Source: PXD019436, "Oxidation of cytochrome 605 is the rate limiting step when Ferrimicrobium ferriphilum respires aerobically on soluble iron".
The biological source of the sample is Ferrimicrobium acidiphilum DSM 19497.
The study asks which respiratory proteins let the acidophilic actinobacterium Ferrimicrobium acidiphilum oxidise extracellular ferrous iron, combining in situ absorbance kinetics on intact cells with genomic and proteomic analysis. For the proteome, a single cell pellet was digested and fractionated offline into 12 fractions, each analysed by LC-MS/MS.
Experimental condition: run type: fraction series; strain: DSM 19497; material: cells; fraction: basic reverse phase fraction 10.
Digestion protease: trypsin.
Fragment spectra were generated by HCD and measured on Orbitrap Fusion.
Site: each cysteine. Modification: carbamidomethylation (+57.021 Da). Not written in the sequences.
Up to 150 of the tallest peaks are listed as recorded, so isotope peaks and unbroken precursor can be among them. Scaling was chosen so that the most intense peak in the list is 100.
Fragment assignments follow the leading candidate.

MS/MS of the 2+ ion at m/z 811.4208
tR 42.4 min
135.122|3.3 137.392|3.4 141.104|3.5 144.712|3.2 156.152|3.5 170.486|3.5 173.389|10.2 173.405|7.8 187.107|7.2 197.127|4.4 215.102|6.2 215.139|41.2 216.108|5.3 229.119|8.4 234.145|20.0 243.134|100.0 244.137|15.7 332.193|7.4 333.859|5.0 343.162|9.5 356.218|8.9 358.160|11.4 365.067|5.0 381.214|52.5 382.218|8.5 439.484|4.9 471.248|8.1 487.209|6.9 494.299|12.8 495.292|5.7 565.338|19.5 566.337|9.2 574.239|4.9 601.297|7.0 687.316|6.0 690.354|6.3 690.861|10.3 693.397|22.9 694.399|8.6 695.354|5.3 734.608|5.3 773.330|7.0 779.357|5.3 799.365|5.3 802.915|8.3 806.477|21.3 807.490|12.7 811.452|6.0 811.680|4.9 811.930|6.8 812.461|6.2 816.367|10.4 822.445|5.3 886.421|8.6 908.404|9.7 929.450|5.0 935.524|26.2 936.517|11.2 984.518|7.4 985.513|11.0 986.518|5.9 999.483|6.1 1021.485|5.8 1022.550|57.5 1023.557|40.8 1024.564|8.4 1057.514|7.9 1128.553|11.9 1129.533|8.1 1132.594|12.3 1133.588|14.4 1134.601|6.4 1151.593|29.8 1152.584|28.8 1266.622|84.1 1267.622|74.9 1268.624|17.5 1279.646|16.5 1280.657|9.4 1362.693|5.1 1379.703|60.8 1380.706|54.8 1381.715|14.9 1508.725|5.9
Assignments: y2 (234.145) | y3 (381.214) | y4 (494.299) | y5 (565.338) | y6 (693.397) | y7 (806.477) | y8 (935.524) | y9 (1022.550) | y10 (1151.593) | y11 (1266.622) | y12 (1379.703) | y12++ (690.354) | y13 (1508.725) | b2 (243.134) | b3 (356.218) | b4 (471.248) | b6 (687.316) | b7 (816.367) | b8 (929.450) | b9 (1057.514) | b10 (1128.553) | y10-H2O (1133.588) | y12-NH3 (1362.693) | a2 (215.139) | precursor-NH3++ (802.915) | internal ID (229.119) | internal EID (358.160) | b2 13C (244.137) | y3 13C (382.218) | y5 13C (566.337) | y12++ 13C (690.861) | y6 13C (694.399) | y9 13C (1023.557) | y9 13C2 (1024.564) | y10-H2O 13C (1134.601) | y11 13C (1267.622) | y11 13C2 (1268.624) | y12 13C (1380.706) | y12 13C2 (1381.715)
Best match: LEIDESELQAIFSK
Probability: 0.99
Modified residues: none | Theoretical neutral mass: 1620.8247 Da | Precursor error: +1.5 ppm | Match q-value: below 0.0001 | Protein match: RNA polymerase sigma-D factor (sigD, A0A0D8FVY2) | Residues: 134-147 | Species: Ferrimicrobium acidiphilum | Precursor neutral mass: 1620.827 Da | Residues whose order the peaks leave open: S13-K14